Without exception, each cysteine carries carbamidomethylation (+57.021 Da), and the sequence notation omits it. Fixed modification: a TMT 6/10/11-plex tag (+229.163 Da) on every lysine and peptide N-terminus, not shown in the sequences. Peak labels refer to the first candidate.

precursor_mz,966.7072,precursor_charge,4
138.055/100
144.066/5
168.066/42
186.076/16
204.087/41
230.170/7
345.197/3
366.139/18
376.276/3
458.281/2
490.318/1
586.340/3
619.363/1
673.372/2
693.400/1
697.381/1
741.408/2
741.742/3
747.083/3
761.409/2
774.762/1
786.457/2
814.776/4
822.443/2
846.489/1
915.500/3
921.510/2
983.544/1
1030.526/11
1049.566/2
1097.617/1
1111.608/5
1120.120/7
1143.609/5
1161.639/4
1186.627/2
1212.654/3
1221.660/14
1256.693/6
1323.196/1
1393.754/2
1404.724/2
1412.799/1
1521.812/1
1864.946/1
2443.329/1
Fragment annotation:
- 138.055: HexNAc fragment oxonium
- 144.066: HexNAc fragment oxonium
- 168.066: HexNAc-2H2O oxonium
- 186.076: HexNAc-H2O oxonium
- 204.087: HexNAc oxonium
- 230.170: cleaved tag
- 345.197: b1
- 366.139: HexHexNAc oxonium
- 376.276: y1
- 458.281: b2
- 490.318: y2
- 586.340: b3
- 619.363: y3
- 673.372: b4
- 697.381: b10 2+
- 747.083: Y0 3+
- 761.409: b11 2+
- 786.457: b5
- 814.776: Y1 3+
- 846.489: y5
- 915.500: b6
- 983.544: y6
- 1030.526: b7
- 1120.120: Y0 2+
- 1143.609: b8
- 1221.660: Y1 2+
- 1256.693: b9
- 1323.196: Y2 2+
- 1393.754: b10
- 1521.812: b11
Peptide call: DLQSLEDILHQVEN[Glycan:HexNAc4Hex5]K at M+2 (90%)
PTMs: an N-glycan of composition HexNAc4Hex5 on N14; Elemental formula: C154[13C]8H267N27[15N]2O77; Monoisotopic mass: 3860.8078 Da; Bonds covered: 14 of 14; Organism: Homo sapiens; Precursor neutral mass: 3862.800 Da (M+2 peak); Residues whose order the peaks leave open: none

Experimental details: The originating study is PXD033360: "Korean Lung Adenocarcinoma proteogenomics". Taxon: Homo sapiens. Sample conditions: material: lung tissue; clinical group: never-smoker lung adenocarcinoma without EGFR or ALK alteration; extract: tryptic peptides, high-pH reversed-phase fraction, global proteome; fraction: 15. The proteins were cleaved with trypsin. Run on Q Exactive, fragmented with HCD.